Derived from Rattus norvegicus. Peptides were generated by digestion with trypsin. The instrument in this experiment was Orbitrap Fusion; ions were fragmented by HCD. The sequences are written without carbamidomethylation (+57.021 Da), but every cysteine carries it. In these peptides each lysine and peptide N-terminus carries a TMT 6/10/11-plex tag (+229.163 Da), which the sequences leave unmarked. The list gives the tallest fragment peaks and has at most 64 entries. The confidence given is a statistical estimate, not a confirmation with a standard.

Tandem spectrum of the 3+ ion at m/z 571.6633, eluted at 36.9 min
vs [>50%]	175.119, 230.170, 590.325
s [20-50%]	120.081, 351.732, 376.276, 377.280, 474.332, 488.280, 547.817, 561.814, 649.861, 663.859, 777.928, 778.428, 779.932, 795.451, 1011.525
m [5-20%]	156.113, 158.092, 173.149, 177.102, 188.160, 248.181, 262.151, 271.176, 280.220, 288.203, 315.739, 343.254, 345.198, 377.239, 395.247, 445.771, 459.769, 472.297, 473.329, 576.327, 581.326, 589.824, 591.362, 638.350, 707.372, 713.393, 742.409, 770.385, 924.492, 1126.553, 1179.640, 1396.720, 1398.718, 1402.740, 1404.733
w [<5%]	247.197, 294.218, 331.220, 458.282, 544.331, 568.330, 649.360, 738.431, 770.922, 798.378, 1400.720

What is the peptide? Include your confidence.
KDSEGFGFVLR
P(correct): 99%

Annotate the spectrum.
imm(F) at 120.08, y1-NH3 at 158.09, y1 at 175.12, intact tag at 230.17, y2-NH3 at 271.18, y2 at 288.20, b1²⁺ at 294.22, b2²⁺ at 351.73, b3²⁺ at 395.25, b4²⁺ at 459.77, b5²⁺ at 488.28, b6²⁺ at 561.81, b7²⁺ at 590.33, y5 at 591.36, b8²⁺ at 663.86, b9²⁺ at 713.39, y6 at 738.43, y7-NH3 at 778.43, y7 at 795.45, y8 at 924.49, y9 at 1011.53, y10 at 1126.55, b7 at 1179.64

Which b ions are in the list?
b1, b2, b3, b4, b5, b6, b7, b8 and b9.

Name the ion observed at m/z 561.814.
That's b6²⁺ at m/z 561.814, in other words the first 6 residues (KDSEGF), charge 2+.

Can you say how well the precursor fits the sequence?
Error +1.0 ppm vs. calculated m/z 571.6627.